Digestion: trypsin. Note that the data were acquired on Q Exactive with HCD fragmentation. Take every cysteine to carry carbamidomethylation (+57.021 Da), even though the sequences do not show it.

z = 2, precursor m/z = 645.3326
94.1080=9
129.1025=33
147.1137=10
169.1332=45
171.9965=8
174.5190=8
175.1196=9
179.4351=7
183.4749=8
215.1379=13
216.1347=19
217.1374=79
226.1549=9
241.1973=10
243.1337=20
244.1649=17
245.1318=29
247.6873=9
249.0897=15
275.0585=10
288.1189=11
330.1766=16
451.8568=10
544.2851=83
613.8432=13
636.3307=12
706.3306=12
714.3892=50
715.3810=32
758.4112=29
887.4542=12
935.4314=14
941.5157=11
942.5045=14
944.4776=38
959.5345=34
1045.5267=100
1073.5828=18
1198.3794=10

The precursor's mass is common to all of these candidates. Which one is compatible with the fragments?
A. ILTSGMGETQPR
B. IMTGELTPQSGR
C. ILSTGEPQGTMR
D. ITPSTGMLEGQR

Candidate B.

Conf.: almost certain
Ions assigned:
175.12 y1
215.14 LT internal
217.14 a2
243.13 EL internal
245.13 b2
288.12 TGE internal
544.29 y5
636.33 prec-H2O 2+
758.41 y7
887.45 y8
944.48 y9
1045.53 y10